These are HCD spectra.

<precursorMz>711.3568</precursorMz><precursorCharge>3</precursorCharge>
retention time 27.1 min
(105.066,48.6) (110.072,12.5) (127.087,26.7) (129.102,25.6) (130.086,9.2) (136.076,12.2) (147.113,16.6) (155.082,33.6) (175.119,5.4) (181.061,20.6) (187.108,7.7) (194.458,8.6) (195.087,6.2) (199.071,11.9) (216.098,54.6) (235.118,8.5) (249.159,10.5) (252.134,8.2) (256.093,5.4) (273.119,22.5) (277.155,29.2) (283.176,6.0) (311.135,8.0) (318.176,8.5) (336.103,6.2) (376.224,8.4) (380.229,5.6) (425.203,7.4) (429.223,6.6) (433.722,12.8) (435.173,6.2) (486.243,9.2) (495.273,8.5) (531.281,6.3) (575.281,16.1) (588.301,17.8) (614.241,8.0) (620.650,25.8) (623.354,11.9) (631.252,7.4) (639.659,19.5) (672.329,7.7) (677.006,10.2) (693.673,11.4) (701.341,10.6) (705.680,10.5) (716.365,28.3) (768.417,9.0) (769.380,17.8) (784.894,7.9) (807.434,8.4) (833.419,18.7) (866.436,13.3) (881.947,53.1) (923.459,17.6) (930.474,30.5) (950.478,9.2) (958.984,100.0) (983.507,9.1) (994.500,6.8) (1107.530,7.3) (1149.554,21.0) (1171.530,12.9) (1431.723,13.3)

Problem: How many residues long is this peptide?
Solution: 21 residues in total.

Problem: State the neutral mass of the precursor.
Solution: 2131.049 Da = 3 × (m/z − 1.00728).

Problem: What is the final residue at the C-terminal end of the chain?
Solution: K = lysine.

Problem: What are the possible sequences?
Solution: SQGPPPHPGKPEGPPPQEGNK [very strong]

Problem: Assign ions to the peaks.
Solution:
958.98 → y19²⁺
216.10 → b2
881.95 → y17²⁺
155.08 → GP internal
930.47 → y18²⁺
716.37 → y14²⁺
127.09 → GP-CO internal
620.65 → y18³⁺
129.10 → y1-H2O
273.12 → b3
1149.55 → y11
639.66 → y19³⁺
833.42 → y16²⁺
769.38 → y7
923.46 → y9
147.11 → y1
575.28 → y5
866.44 → y8
1431.72 → y14
433.72 → y8²⁺
110.07 → H immonium
199.07 → b2-NH3
701.34 → b7
705.68 → prec-NH3³⁺
486.24 → PPHPG internal
130.09 → y1-NH3
950.48 → y19-NH3²⁺
983.51 → b10
318.18 → y3
235.12 → PH internal
252.13 → GPP internal
784.89 → y15²⁺
672.33 → y6
429.22 → PPPH internal
283.18 → PGK internal
380.23 → PGKP internal
256.09 → b3-NH3